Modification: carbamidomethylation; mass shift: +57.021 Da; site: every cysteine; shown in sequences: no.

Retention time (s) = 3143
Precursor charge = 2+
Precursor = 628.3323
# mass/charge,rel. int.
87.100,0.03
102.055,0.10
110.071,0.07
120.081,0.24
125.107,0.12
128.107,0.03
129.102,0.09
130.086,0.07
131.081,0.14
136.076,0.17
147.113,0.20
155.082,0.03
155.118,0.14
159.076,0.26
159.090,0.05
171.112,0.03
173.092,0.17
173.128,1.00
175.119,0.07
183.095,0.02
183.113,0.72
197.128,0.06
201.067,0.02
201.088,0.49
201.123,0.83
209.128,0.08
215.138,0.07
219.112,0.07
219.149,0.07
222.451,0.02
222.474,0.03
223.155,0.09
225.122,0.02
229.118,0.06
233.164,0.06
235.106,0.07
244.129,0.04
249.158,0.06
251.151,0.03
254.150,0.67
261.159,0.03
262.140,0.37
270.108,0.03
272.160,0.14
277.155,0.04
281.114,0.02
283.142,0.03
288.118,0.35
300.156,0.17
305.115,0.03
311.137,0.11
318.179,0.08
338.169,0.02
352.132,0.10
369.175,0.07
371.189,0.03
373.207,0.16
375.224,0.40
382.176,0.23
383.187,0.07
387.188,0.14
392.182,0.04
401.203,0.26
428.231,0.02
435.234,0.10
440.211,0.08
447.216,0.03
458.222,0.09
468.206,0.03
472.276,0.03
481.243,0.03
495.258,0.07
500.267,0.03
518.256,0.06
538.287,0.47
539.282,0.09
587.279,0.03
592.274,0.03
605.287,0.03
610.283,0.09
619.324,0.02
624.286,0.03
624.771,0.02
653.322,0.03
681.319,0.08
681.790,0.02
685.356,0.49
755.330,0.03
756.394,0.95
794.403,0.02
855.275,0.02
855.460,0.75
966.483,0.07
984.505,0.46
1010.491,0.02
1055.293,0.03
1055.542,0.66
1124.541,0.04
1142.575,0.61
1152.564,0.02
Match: LSAEVAFYLDK (99%)
Modifications: none | Mass error: +0.4 ppm | Explained intensity: 82% | Bond coverage: 10 of 10 | From protein: Apolipophorin (PSYICH_LOCUS3168, A0A9P0CET2) | Measured neutral mass: 1254.650 Da | Residues whose order the peaks leave open: none
Labelled peaks: 147.113 -> y1 | 262.140 -> y2 | 375.224 -> y3 | 538.287 -> y4 | 685.356 -> y5 | 756.394 -> y6 | 855.460 -> y7 | 428.231 -> y7 2+ | 984.505 -> y8 | 1055.542 -> y9 | 1142.575 -> y10 | 201.123 -> b2 | 272.160 -> b3 | 401.203 -> b4 | 500.267 -> b5 | 129.102 -> y1-H2O | 130.086 -> y1-NH3 | 244.129 -> y2-H2O | 183.113 -> b2-H2O | 254.150 -> b3-H2O | 173.128 -> a2 | 373.207 -> a4 | 472.276 -> a5 | 619.324 -> precursor-H2O 2+ | 131.081 -> SA-CO internal | 159.076 -> SA internal | 171.112 -> VA internal | 173.092 -> AE-CO internal | 201.088 -> AE internal | 219.112 -> AF internal | 229.118 -> EV internal | 249.158 -> YL-CO internal | 270.108 -> SAE-H2O internal | 277.155 -> YL internal | 283.142 -> FY-CO internal | 288.118 -> SAE internal | 300.156 -> AEV internal | 311.137 -> FY internal | 318.179 -> VAF internal | 382.176 -> AFY internal | 387.188 -> SAEV internal | 392.182 -> YLD internal | 481.243 -> VAFY internal | 495.258 -> AFYL internal | 102.055 -> Imm-E | 120.081 -> Imm-F | 136.076 -> Imm-Y

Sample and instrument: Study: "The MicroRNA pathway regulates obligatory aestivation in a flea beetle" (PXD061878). Organism(s): Psylliodes chrysocephalus. Recorded for this sample: material: whole body, adult females (pool of 4). The proteins underwent trypsin digestion. Setup: Q Exactive, HCD.